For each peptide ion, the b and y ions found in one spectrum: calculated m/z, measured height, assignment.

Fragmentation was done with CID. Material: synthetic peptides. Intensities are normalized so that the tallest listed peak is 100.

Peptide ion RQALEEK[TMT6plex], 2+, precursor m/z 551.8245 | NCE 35
1. 285.167: 5% = b2
2. 299.669: 1% = b5(2+)
3. 356.204: 5% = b3
4. 374.226: 3% = y4(2+)
5. 376.276: 70% = y1
6. 469.288: 12% = b4
7. 473.774: 20% = y6(2+)
8. 505.318: 82% = y2
9. 598.331: 52% = b5
10. 634.361: 30% = y3
11. 727.373: 41% = b6
12. 747.445: 27% = y4
13. 818.482: 40% = y5
14. 946.541: 100% = y6

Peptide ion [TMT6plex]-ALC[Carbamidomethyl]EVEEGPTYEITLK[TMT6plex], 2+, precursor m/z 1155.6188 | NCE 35
1. 376.276: 18% = y1
2. 414.291: 11% = b2
3. 489.360: 13% = y2
4. 574.322: 15% = b3
5. 590.407: 34% = y3
6. 690.385: 1% = y10(2+)
7. 703.492: 74% = y4
8. 802.433: 42% = b5
9. 832.534: 18% = y5
10. 931.476: 66% = b6
11. 948.977: 9% = y14(2+)
12. 995.597: 15% = y6
13. 1005.519: 1% = y15(2+)
14. 1060.518: 100% = b7
15. 1096.645: 8% = y7
16. 1117.540: 52% = b8
17. 1193.698: 34% = y8
18. 1214.592: 2% = b9
19. 1250.719: 97% = y9
20. 1315.640: 8% = b10
21. 1379.762: 39% = y10
22. 1478.703: 7% = b11
23. 1508.805: 37% = y11
24. 1607.873: 41% = y12
25. 1720.830: 15% = b13
26. 1736.916: 7% = y13
27. 1821.878: 5% = b14
28. 1896.946: 9% = y14
29. 1934.962: 6% = b15

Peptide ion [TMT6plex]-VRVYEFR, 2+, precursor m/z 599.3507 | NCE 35
1. 175.119: 4% = y1
2. 322.187: 85% = y2
3. 329.239: 1% = b1
4. 438.761: 3% = b5(2+)
5. 485.340: 3% = b2
6. 512.295: 4% = b6(2+)
7. 584.408: 3% = b3
8. 614.293: 2% = y4
9. 713.362: 4% = y5
10. 747.471: 7% = b4
11. 869.463: 1% = y6
12. 876.514: 100% = b5
13. 1023.582: 10% = b6

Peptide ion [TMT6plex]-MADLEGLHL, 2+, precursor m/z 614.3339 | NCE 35
1. 269.161: 17% = y2
2. 361.211: 1% = b1
3. 382.245: 1% = y3
4. 432.248: 1% = b2
5. 439.266: 8% = y4
6. 547.275: 20% = b3
7. 548.787: 100% = b8(2+)
8. 568.309: 2% = y5
9. 660.359: 3% = b4
10. 681.393: 11% = y6
11. 789.401: 14% = b5
12. 846.423: 15% = b6
13. 867.457: 2% = y8
14. 959.507: 59% = b7

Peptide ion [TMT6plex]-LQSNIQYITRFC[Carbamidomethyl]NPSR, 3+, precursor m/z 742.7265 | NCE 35
1. 343.254: 16% = b1
2. 359.204: 8% = y3
3. 468.727: 1% = y7(2+)
4. 471.313: 18% = b2
5. 473.247: 11% = y4
6. 519.251: 8% = y8(2+)
7. 558.345: 8% = b3
8. 575.793: 5% = y9(2+)
9. 633.277: 10% = y5
10. 657.325: 8% = y10(2+)
11. 672.388: 49% = b4
12. 721.354: 52% = y11(2+)
13. 723.917: 16% = b10(2+)
14. 777.896: 7% = y12(2+)
15. 780.346: 26% = y6
16. 785.472: 21% = b5
17. 797.451: 7% = b11(2+)
18. 834.917: 4% = y13(2+)
19. 877.466: 22% = b12(2+)
20. 878.433: 38% = y14(2+)
21. 913.530: 37% = b6
22. 934.488: 100% = b13(2+)
23. 936.447: 12% = y7
24. 942.463: 62% = y15(2+)
25. 983.014: 4% = b14(2+)
26. 1026.530: 70% = b15(2+)
27. 1037.495: 74% = y8
28. 1076.594: 15% = b7
29. 1189.678: 5% = b8
30. 1290.725: 1% = b9